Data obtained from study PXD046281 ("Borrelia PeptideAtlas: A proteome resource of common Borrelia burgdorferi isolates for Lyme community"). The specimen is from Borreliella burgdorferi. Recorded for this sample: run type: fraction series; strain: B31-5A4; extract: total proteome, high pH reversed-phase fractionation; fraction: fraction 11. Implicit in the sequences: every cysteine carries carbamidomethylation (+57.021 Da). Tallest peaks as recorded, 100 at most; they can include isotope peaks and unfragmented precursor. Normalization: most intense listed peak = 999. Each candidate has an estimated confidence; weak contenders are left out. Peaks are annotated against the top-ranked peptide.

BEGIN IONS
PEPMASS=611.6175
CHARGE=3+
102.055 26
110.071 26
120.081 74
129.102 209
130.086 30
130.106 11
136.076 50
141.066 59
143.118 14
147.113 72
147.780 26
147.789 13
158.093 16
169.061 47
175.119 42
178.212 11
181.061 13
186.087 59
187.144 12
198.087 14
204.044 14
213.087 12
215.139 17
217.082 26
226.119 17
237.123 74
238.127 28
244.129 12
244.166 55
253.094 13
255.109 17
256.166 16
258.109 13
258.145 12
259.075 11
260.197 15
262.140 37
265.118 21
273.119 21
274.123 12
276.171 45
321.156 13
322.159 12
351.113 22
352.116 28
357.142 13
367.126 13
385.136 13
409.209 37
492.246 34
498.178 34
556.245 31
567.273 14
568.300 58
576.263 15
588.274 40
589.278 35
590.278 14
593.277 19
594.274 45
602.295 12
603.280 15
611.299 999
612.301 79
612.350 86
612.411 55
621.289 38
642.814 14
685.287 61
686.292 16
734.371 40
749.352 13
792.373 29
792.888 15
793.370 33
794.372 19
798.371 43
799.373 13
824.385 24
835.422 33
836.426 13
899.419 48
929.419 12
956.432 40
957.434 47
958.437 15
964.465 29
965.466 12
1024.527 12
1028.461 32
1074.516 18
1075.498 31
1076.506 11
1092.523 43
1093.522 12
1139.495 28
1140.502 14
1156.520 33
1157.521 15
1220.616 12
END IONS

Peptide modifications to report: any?
Yes. Modification(s): oxidation on M12.

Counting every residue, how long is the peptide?
It has 15 residues.

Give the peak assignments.
129.10	y1-H2O
120.08	F immonium
147.11	y1
685.29	y5
186.09	b2
899.42	y7
169.06	b2-NH3
1092.52	y9-CH4SO
798.37	y6
734.37	y6-CH4SO
621.29	y5-CH4SO
409.21	y3
262.14	y2
492.25	y4-CH4SO
1156.52	y9
835.42	y7-CH4SO
1028.46	y8
556.25	y4
130.09	y1-NH3
792.37	y13-CH4SO++
964.47	y8-CH4SO
1139.50	y9-NH3
102.06	E immonium
824.39	y13++
273.12	b3
255.11	b3-H2O
158.09	a2
686.29	y5 13C
1157.52	y9 13C
792.89	y13-CH4SO++ 13C
590.28	parent-CH4SO+++
642.81	y10++
1140.50	y9-NH3 13C
799.37	y6 13C
836.43	y7-CH4SO 13C
385.14	b4-NH3
1220.62	y10-CH4SO
244.13	y2-H2O
1093.52	y9-CH4SO 13C
965.47	y8-CH4SO 13C
130.11	y1-H2O 13C

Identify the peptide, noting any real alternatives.
ANSEFKQETLEM(ox)FDK - 99%

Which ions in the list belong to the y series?
y1, y2, y3, y4, y5, y6, y7, y8, y9, y10 and y13.

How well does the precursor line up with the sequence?
The calculated m/z equals 611.6172; accordingly, the error equals +0.5 ppm.

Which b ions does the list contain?
b2 and b3.